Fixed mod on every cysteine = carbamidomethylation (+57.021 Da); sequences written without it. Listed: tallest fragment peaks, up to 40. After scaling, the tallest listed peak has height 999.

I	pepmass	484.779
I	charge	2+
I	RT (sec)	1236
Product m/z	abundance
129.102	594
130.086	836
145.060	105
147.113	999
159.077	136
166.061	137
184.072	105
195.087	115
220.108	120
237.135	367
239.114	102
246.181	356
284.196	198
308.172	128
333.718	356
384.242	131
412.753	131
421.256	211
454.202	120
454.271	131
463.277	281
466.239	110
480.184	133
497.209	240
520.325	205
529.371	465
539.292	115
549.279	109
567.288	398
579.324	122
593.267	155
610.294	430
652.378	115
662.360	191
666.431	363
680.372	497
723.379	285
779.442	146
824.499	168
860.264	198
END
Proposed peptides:
- (carb)-TGTHGLLVK: 0.90
PTMs: carbamylation on the N-terminus; Elemental formula: C42H73N13O13; Calculated monoisotopic mass: 967.5451 Da; Intensity explained: 64%; Backbone bonds with an ion: 8 of 8; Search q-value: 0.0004; Protein match: Alpha-2-macroglobulin (A2M, P01023); Order not shown by the fragments: none
Interpreted peaks:
129.10 → y1-H2O
130.09 → y1-NH3
145.06 → b1
147.11 → y1
159.08 → internal GT
184.07 → b2-H2O
195.09 → internal HG
239.11 → internal TH
246.18 → y2
284.20 → internal GLL
308.17 → internal HGL
333.72 → y6^2
384.24 → y7^2
412.75 → y8^2
421.26 → internal HGLL
497.21 → b5
529.37 → y5
610.29 → b6
666.43 → y6
723.38 → b7
824.50 → y8

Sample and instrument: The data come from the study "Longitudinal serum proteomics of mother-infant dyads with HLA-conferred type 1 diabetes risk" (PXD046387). The sample originates from Homo sapiens. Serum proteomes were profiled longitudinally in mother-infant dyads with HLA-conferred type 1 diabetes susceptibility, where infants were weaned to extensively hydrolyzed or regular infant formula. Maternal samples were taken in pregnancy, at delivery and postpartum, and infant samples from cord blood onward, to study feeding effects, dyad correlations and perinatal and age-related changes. Conditions of this sample: material: serum; clinical group: HLA-conferred type 1 diabetes risk. Cleavage enzyme: trypsin. Recorded with HCD fragmentation (instrument: Q Exactive HF).